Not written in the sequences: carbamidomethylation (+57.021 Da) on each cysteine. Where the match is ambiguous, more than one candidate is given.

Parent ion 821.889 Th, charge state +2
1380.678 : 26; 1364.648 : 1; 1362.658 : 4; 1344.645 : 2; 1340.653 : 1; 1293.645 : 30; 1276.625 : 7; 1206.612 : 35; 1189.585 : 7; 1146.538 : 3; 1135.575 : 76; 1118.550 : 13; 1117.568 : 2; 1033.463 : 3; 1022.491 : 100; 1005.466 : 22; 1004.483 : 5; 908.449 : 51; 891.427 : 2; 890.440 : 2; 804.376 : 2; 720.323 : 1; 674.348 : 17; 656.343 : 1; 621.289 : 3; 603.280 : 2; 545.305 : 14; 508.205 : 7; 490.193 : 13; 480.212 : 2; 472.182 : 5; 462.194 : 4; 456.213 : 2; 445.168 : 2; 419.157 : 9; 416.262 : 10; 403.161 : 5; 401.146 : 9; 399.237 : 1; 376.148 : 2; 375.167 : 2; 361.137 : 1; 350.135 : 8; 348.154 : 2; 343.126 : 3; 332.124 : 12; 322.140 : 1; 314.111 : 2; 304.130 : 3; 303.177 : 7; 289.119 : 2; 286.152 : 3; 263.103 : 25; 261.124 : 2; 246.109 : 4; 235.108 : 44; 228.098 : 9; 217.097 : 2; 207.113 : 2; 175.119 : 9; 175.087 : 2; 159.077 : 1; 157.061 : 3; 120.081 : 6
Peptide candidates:
  DFSSALNSFEELQR | near certain, 99%
PTMs: none | Molecular formula: C71H107N19O26 | Monoisotopic mass: 1641.7635 Da | Backbone bonds with an ion: 11 of 13 | Source protein: Eukaryotic translation initiation factor 3 subunit C (LOC113503061, A0A7E5WK01) | Position in protein: 69-82 | Species: Trichoplusia ni | Measured neutral mass: 1641.763 Da | Order taken from the database: D1-F2, S8-F9
Ion assignments: 1022.491 -> y8, 1135.575 -> y9, 908.449 -> y7, 235.108 -> a2, 1206.612 -> y10, 1293.645 -> y11, 1380.678 -> y12, 263.103 -> b2, 1005.466 -> y8-NH3, 674.348 -> y5, 545.305 -> y4, 490.193 -> b5-H2O, 1118.550 -> y9-NH3, 332.124 -> b3-H2O, 416.262 -> y3, 175.119 -> y1, 419.157 -> b4-H2O, 228.098 -> int. SSA-H2O, 350.135 -> b3, 303.177 -> y2, 508.205 -> b5, 1276.625 -> y11-NH3, 1189.585 -> y10-NH3, 120.081 -> imm. F, 1004.483 -> y8-H2O, 1362.658 -> y12-H2O, 246.109 -> int. SSA, 621.289 -> b6, 286.152 -> y2-NH3, 1117.568 -> y9-H2O, 603.280 -> b6-H2O, 890.440 -> y7-H2O, 891.427 -> y7-NH3, 480.212 -> a5, 159.077 -> int. SA, 399.237 -> y3-NH3, 656.343 -> y5-H2O, 322.140 -> a3

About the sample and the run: The study covers Spodoptera frugiperda and Trichoplusia ni. Conditions of this sample: strain: High Five; material: cells; extract: tryptic peptides, high pH reversed-phase prefractionated; method: MaxQuant Andromeda peak list, HCD FTMS. Enzyme: trypsin. Fragment m/z values are singly charged equivalents where a charge could be assigned, and as recorded otherwise.